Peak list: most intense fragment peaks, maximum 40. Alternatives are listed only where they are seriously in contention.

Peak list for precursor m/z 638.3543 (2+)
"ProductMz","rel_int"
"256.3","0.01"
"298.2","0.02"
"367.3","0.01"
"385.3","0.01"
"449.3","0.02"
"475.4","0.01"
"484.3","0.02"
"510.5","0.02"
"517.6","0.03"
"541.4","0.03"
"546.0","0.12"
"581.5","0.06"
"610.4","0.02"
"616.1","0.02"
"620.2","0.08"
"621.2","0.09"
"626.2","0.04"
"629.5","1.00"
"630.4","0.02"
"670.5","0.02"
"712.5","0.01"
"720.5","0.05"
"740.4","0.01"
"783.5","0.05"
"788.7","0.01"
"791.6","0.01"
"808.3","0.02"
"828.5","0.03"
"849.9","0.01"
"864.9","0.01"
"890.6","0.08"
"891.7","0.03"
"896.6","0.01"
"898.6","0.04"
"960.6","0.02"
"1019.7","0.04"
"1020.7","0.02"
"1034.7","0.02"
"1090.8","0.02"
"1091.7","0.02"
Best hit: QLK[Label:13C(6)15N(2)]DIENEIR[Label:13C(6)15N(4)]
Reliability: very high, 99%
Lower-ranked matches: none found
Modifications: a heavy SILAC label on K3 and a heavy SILAC label on R10
Elemental formula: C41[13C]12H92N10[15N]6O19
Precursor mass error: -0.7 ppm
Intensity explained: 53%
Bonds covered: 4 of 9
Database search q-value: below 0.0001
Protein match: Uncharacterized protein (NWMN_2160, A0A0H3KI87)
Residues: 37-46
Measured neutral mass: 1274.694 Da
Peak identities: 541.4 y_4; 629.5 p-18(2+); 670.5 y_5; 783.5 y_6; 898.6 y_7; 960.6 b_8-18

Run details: Organism of origin: Staphylococcus aureus subsp. aureus str. Newman. Sample details: strain: Newman; material: cells; medium: chemically defined medium without methionine; treatment: methionine addition after methionine deprivation; dose: 10 mM methionine. Proteolysis: trypsin. Fragment m/z values are accurate only to about 0.5.